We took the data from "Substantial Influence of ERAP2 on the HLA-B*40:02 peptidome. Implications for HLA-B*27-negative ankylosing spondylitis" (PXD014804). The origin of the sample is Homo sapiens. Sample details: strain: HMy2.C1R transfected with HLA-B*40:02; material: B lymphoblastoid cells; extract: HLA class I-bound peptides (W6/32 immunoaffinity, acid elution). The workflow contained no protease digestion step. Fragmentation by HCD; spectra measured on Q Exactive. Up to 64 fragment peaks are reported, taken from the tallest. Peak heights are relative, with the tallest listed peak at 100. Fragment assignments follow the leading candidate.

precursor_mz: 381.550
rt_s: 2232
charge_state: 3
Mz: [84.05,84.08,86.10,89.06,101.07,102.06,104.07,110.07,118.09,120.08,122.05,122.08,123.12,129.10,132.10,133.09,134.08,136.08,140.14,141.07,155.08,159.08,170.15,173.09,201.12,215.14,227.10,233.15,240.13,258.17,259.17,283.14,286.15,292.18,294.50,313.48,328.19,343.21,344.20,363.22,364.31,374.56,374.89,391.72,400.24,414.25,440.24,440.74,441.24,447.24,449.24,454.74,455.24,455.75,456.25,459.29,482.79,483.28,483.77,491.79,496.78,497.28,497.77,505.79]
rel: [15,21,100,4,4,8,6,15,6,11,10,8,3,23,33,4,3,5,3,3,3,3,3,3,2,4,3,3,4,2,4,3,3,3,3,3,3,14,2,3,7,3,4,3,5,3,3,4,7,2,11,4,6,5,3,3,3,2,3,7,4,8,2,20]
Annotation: y1 +L = 132.10 | y2 +T = 233.15 | b6^2+ = 363.22 | b7^2+ +G = 391.72 | y2-H2O = 215.14 | b2-H2O = 240.13 | b4-H2O = 497.28 | b8-NH3^2+ = 447.24 | int(PGQ) = 283.14 | Imm-E-H2O = 84.05 | Imm-K-NH3 = 84.08 | Imm-L/I = 86.10 | Imm-Q = 101.07 | Imm-E = 102.06
Potential peptides: {"KEKELPGQTL": 0.90}
Modifications: none
Formula: C50H87N13O17
Calculated monoisotopic mass: 1141.6343 Da
Matched intensity: 44%
Taxon: Homo sapiens
Neutral mass: 1141.628 Da